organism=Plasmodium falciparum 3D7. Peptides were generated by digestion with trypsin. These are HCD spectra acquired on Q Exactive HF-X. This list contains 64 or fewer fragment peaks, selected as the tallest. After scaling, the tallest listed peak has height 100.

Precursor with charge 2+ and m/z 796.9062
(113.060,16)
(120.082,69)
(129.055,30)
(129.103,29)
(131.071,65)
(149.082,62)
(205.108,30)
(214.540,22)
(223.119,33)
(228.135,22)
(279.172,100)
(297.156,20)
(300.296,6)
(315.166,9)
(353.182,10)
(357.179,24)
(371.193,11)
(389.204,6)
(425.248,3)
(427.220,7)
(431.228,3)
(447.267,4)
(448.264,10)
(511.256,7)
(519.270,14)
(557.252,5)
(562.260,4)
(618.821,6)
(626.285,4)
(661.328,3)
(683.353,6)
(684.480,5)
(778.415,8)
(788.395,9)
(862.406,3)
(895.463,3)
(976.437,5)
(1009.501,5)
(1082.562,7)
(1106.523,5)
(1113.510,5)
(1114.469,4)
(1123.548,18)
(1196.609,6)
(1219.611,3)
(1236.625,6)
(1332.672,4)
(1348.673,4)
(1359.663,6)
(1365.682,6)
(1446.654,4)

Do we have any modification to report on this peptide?
Modifications to report: none.

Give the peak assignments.
129.103 [y1-H2O], 357.179 [b3], 228.135 [b2], 1123.548 [y9], 788.395 [p-NH3(2+)], 1082.562 [b9], 511.256 [y4], 1359.663 [b11], 1196.609 [b10], 1236.625 [y10], 683.353 [y11(2+)], 618.821 [y10(2+)], 1365.682 [y11], 1106.523 [y9-NH3], 1009.501 [y8], 626.285 [y5], 1348.673 [y11-NH3], 1219.611 [y10-NH3], 895.463 [y7]

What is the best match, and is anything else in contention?
LNELNNLRDNYSK
Confidence: firm, 99%
Alternative assignments: none